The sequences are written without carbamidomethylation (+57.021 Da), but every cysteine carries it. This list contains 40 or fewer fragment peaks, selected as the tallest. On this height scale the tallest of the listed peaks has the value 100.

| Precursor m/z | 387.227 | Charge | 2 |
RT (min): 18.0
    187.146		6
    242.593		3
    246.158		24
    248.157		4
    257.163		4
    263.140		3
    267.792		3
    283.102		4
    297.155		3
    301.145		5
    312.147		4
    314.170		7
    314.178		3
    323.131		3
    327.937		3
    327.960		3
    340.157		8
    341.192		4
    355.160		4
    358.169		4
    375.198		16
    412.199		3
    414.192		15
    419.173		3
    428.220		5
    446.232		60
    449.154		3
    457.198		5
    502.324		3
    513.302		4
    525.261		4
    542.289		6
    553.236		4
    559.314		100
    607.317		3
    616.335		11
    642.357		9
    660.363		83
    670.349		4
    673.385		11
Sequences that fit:
#1 LTLAEAR 0.99
Mods: none
Elemental formula: C33H60N10O11
Intensity explained: 71%
Bond coverage: 5 of 6
Protein match: Hyaluronan and proteoglycan link protein 3 (HAPLN3, A5PK97)
Location: 277-283
Neutral mass: 772.439 Da
Residues the ladder does not order: A6-R7
Ion assignments: {"y2": 246.158, "y3": 375.198, "y4": 446.232, "y5": 559.314, "y6": 660.363, "y3-NH3": 358.169, "y4-H2O": 428.220, "y5-NH3": 542.289, "y6-H2O": 642.357, "a2": 187.146, "internal-LAE": 314.170}

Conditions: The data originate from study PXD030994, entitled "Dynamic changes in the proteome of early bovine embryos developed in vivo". This sample is of Bos taurus origin. Digestion enzyme: trypsin. Spectra were acquired on timsTOF Pro.